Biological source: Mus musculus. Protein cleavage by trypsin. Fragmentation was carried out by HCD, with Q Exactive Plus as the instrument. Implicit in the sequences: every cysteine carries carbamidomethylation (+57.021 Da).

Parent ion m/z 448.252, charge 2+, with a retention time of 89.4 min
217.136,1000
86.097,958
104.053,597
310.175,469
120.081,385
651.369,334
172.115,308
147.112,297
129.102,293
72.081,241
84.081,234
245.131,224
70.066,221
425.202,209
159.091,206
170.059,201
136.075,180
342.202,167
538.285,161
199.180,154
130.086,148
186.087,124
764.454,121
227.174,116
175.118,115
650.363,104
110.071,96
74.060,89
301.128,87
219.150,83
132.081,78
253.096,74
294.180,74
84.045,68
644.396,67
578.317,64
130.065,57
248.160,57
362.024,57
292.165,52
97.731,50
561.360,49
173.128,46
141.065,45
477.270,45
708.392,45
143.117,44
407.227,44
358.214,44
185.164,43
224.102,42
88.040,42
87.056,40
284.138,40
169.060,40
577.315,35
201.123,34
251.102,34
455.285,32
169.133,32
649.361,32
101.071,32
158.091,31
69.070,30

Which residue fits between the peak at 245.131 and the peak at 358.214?
Here the gap is 113.083, a match for leucine or isoleucine (L/I) with its residue mass of 113.084.

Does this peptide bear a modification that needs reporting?
No, none.

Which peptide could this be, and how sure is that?
MLLIDYK (confidence 99%)

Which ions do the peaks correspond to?
y1 +K	147.112
y2 +Y	310.175
y3 +D	425.202
y4 +I	538.285
y5 +L	651.369
y6 +L	764.454
b2 +ML	245.131
b3 +L	358.214
y1-H2O	129.102
y1-NH3	130.086
y2-H2O	292.165
a2	217.136
int(LL-CO)	199.180
int(LL)	227.174
int(LID)	342.202
int(LLID)	455.285
immonium K-NH3	84.081
immonium L/I	86.097
immonium D	88.040
immonium M	104.053
immonium Y	136.075

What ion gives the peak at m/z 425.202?
The signal at m/z 425.202 corresponds to y3, namely the last 3 residues (DYK), charge 1+.